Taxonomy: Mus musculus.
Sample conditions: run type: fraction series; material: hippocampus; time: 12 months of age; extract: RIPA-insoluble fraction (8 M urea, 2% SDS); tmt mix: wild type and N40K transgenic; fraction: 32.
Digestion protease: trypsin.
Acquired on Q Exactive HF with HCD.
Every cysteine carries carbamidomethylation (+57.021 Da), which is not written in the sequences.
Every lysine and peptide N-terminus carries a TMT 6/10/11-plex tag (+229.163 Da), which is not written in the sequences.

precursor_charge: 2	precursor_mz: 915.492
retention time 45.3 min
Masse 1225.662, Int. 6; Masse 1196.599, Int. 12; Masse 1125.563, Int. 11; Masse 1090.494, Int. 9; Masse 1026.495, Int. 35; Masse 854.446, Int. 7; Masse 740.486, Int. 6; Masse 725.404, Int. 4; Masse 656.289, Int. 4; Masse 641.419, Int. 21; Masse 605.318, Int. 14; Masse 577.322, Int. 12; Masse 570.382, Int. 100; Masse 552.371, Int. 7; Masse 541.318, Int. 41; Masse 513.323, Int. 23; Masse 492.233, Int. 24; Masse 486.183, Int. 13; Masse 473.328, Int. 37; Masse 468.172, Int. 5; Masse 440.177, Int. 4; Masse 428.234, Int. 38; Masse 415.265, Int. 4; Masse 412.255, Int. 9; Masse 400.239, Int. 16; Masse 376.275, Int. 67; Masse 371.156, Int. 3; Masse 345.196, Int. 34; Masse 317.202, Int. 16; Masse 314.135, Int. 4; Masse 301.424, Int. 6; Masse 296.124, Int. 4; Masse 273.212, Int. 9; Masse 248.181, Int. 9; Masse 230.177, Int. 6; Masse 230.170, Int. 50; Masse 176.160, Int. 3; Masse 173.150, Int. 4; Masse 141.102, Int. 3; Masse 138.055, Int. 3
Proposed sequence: DM(+15.99)LPSEGDVAPPK, probability 0.99
Elemental formula: C74[13C]8H134N16[15N]2O26S
Bond coverage: 8 of 12
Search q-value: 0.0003
Stretches of unproven order: P4-D8
Assignments: whole tag = 230.170; internal-PSE-H2O = 296.124; internal-PSE = 314.135; a1 = 317.202; b1 = 345.196; internal-PSEG = 371.156; y1 = 376.275; b2-CH4SO = 428.234; y2 = 473.328; internal-PSEGD = 486.183; b2 = 492.233; b3-CH4SO = 541.318; y3-H2O = 552.371; y3 = 570.382; a3 = 577.322; b3 = 605.318; y4 = 641.419; b5-CH4SO = 725.404; y5 = 740.486; b6-CH4SO = 854.446; b8-CH4SO = 1026.495; b8 = 1090.494; b9-CH4SO = 1125.563; b10-CH4SO = 1196.599; y10 = 1225.662